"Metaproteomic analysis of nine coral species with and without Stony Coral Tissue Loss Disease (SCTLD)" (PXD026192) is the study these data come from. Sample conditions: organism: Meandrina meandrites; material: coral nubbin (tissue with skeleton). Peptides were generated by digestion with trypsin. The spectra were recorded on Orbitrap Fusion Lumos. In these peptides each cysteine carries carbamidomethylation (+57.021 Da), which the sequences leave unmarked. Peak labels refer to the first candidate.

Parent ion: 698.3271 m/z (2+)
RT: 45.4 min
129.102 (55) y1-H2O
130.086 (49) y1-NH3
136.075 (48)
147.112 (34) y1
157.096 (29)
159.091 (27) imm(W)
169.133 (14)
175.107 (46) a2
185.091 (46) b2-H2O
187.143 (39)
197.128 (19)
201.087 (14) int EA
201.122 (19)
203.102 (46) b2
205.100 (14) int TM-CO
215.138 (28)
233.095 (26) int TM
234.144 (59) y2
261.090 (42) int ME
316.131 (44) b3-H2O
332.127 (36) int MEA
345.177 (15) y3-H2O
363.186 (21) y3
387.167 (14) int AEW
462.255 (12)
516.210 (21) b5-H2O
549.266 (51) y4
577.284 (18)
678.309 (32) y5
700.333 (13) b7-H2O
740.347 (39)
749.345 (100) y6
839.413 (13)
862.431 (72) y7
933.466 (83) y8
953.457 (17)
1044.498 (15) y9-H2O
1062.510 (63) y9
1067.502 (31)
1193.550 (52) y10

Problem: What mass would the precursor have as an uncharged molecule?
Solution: That works out to 1394.640 Da: (m/z − 1.00728) × 2.

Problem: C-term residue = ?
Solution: Lysine (K).

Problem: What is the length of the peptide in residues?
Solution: A total of 12 residues.

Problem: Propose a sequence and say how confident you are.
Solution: TTMEAIAEWESK
How sure: secure, 99%
Not ruled out: none in contention

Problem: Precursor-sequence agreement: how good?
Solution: Against the calculated m/z of 698.3267, the error is +0.6 ppm.

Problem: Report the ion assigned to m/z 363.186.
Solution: m/z 363.186 is due to y3, that is, the last 3 residues (ESK), charge 1+.

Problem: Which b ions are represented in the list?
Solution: b2.